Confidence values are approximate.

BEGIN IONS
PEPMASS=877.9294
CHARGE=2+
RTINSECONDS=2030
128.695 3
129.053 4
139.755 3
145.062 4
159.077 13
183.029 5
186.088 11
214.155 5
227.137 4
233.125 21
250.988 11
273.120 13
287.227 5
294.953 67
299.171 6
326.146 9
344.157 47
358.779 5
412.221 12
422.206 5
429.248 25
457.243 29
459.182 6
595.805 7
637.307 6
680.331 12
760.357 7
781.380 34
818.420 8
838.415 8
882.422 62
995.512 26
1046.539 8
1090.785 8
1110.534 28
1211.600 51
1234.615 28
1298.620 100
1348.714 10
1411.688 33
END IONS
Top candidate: ASGQLSTDITTSEM(ox)GLK, probability 99%
Formula: C71H123N19O30S
Monoisotopic mass: 1753.8404 Da
Explained intensity: 73%
Bonds covered: 9 of 16
Source protein: Rho GTPase-activating protein 29 (ARHGAP29, Q52LW3)
Protein positions: 16-32
Taxon: Homo sapiens
Peak identities: 145.062 int. SG, 159.077 b2+, 186.088 int. GQ, 273.120 int. SGQ, 299.171 int. GQL, 326.146 b4-H2O+, 344.157 b4+, 429.248 a5+, 457.243 b5+, 680.331 y6+, 760.357 b8+, 781.380 y7+, 882.422 y8+, 995.512 y9+, 1046.539 y10-CH4SO+, 1110.534 y10+, 1211.600 y11+, 1234.615 y12-CH4SO+, 1298.620 y12+, 1411.688 y13+

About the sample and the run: Derived from Homo sapiens. The experiment used HCD for fragmentation.